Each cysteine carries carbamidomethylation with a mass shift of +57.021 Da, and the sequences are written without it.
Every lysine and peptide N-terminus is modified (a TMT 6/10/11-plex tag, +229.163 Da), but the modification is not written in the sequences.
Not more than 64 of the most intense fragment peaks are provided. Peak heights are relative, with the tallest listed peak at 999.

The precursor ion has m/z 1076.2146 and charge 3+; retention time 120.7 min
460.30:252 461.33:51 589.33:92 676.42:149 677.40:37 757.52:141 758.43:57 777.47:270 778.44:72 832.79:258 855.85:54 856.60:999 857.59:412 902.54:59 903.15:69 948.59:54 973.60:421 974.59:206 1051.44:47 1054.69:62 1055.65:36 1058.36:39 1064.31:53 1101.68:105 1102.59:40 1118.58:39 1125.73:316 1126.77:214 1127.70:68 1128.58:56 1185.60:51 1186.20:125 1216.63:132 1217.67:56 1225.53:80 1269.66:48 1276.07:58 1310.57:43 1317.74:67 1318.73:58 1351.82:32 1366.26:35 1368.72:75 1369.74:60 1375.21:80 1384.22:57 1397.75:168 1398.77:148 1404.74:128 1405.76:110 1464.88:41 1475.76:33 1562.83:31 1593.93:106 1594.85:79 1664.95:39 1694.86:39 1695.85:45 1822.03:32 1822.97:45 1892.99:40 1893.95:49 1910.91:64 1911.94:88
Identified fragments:
460.30  y4
461.33  y4 isotope
589.33  y5
676.42  y6
677.40  y6 isotope
757.52  b5
758.43  b5 isotope
777.47  y7
778.44  y7 isotope
832.79  b14++
856.60  b6
857.59  b6 isotope
903.15  b16-H2O++
973.60  y9
974.59  y9 isotope
1054.69  b8
1055.65  b8 isotope
1101.68  y10
1102.59  y10 isotope
1125.73  b9
1126.77  b9 isotope
1186.20  y23++
1216.63  y11
1217.67  y11 isotope
1225.53  b22++
1317.74  y12
1318.73  y12 isotope
1351.82  b11
1384.22  b25++
1404.74  y13
1405.76  y13 isotope
1464.88  b12
1475.76  y14
1562.83  y15
1593.93  b13
1594.85  b13 isotope
1664.95  b14
1822.97  b16
Top hit: TPETVVPTAPELQ[+0.9840]ASASTDQPVTSEPTSR [probable]
Chemical formula: C134[13C]4H225N34[15N]O53
Cleavages seen: 18 of 28
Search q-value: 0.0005
Observed mass: 3225.622 Da

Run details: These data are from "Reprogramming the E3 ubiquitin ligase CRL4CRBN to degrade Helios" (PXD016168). Material from Homo sapiens was analysed. The sample: run type: fraction series; strain: Jurkat; material: cells; health: T-cell acute lymphoblastic leukemia cell line; time: 4 hours; tmt channels: vehicle (DMSO) x3, ALV1 1 µM, ALV2 1 µM; fraction: 13. Protease used: trypsin. How were the spectra acquired? On Orbitrap Fusion Lumos, using CID. Fragment masses are of low resolution, good to about 0.5 m/z.